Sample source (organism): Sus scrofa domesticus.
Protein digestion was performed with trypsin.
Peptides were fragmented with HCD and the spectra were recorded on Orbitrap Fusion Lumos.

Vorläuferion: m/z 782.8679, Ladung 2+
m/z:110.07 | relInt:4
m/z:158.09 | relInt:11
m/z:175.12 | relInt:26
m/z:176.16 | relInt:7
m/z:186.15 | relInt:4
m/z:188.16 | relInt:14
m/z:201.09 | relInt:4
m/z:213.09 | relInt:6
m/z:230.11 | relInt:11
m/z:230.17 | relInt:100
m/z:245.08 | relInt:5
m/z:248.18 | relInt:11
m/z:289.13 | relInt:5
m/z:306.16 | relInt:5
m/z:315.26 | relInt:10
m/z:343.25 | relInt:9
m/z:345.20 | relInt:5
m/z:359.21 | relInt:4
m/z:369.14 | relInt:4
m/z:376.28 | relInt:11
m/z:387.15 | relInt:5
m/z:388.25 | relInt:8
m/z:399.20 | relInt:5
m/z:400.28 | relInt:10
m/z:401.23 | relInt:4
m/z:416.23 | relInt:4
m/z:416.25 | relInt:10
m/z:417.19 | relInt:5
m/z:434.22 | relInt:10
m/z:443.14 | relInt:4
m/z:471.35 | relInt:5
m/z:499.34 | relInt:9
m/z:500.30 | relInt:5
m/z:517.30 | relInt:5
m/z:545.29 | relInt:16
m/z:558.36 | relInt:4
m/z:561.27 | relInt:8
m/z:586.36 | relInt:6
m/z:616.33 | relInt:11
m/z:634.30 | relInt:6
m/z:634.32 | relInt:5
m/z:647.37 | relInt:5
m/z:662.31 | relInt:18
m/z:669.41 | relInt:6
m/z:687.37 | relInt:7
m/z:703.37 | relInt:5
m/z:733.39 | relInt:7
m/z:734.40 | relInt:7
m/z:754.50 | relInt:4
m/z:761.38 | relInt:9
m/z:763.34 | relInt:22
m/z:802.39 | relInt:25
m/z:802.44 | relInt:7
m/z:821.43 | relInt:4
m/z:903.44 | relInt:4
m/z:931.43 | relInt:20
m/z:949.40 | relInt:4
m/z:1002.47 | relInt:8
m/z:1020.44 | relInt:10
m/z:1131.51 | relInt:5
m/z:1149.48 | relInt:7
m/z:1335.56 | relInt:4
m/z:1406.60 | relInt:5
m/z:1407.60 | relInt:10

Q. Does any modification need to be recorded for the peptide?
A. Modified: yes (a TMT 6/10/11-plex tag on the N-terminus).

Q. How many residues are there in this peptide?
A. Length: 11 residues.

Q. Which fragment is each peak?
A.
175.12  y1 +R
306.16  y2 +M
434.22  y3 +Q
634.30  y5 +AE
763.34  y6 +E
949.40  y8 +AD
1020.44  y9 +A
1149.48  y10 +E
416.25  b1 +(tmt)-W
545.29  b2 +E
616.33  b3 +A
687.37  b4 +A
802.39  b5 +D
931.43  b6 +E
1002.47  b7 +A
1131.51  b8 +E
158.09  y1-NH3
289.13  y2-NH3
417.19  y3-NH3
388.25  a1
517.30  a2
903.44  a6
387.15  int EAAD
230.17  whole tag

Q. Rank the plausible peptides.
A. (tmt)-WEAADEAEQMR
Conf.: secure, 99%